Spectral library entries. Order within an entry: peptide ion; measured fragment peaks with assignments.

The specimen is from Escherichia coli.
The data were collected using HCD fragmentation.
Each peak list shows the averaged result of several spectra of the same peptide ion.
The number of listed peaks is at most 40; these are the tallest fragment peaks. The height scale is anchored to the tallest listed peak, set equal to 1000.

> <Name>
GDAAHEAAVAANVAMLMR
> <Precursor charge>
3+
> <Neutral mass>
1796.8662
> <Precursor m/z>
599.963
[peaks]
    129.102: 102
    158.100: 374
    175.119: 224 y1
    181.097: 119
    185.165: 195
    186.087: 101 internal AN
    186.124: 88
    203.121: 955
    213.160: 281
    231.116: 351
    296.197: 184
    345.223: 199
    419.243: 142 y3
    437.738: 429
    447.210: 87 b10^2+
    460.253: 109
    536.356: 93
    550.284: 416 y4
    564.352: 117
    570.778: 163
    581.229: 88 b6
    621.321: 1000 y5
    652.268: 158 b7
    720.390: 210 y6
    723.305: 466 b8
    734.386: 112
    751.920: 93
    783.919: 131
    794.344: 129
    822.371: 410 b9
    834.433: 270 y7
    874.467: 538
    893.411: 304 b10
    905.470: 115 y8
    939.490: 532
    964.448: 158 b11
    1003.488: 551
    1076.550: 128
    1078.492: 124 b12
    1140.548: 123
END
Certainty: 99%